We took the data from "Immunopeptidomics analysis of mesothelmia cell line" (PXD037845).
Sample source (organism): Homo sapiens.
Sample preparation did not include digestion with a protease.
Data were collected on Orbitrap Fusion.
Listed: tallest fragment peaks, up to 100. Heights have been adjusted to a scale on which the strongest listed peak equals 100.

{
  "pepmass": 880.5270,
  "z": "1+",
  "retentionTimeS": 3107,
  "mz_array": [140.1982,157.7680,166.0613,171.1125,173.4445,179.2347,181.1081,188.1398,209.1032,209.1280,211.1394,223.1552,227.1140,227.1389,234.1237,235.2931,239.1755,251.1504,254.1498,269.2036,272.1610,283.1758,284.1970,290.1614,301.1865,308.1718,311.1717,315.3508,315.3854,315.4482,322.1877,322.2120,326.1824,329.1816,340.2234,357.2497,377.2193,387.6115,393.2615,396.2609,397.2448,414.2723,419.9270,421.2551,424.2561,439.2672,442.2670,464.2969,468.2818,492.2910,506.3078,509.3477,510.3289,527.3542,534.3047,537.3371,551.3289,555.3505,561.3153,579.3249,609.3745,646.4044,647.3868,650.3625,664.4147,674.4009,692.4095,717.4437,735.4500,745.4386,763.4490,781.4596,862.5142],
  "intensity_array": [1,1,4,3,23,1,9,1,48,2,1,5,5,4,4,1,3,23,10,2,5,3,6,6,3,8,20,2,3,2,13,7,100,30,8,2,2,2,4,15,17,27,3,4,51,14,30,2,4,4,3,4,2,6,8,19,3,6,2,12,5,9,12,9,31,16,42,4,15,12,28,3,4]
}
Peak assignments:
  326.1824 y3+
  439.2672 y4+
  609.3745 y6+
  272.1610 b3+
  329.1816 b4+
  442.2670 b5+
  555.3505 b6+
  692.4095 b7+
  763.4490 b8+
  171.1125 y2-H2O+
  308.1718 y3-H2O+
  421.2551 y4-H2O+
  311.1717 b4-H2O+
  424.2561 b5-H2O+
  537.3371 b6-H2O+
  674.4009 b7-H2O+
  745.4386 b8-H2O+
  301.1865 a4+
  414.2723 a5+
  527.3542 a6+
  664.4147 a7+
  735.4500 a8+
  862.5142 p-H2O+
  181.1081 internal HA-CO
  209.1032 internal HA
  223.1552 internal IH-CO
  251.1504 internal IH
  284.1970 internal IGL
  322.1877 internal IHA
Likeliest peptide: GTIGLIHAV (secure)
Molecular formula: C40H69N11O11; Monoisotopic mass: 879.5178 Da; Precursor error: +2.2 ppm; Backbone bonds with an ion: 6 of 8; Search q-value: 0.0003; Taxon: Homo sapiens; Precursor neutral mass: 879.520 Da; Stretches of unproven order: G1-I3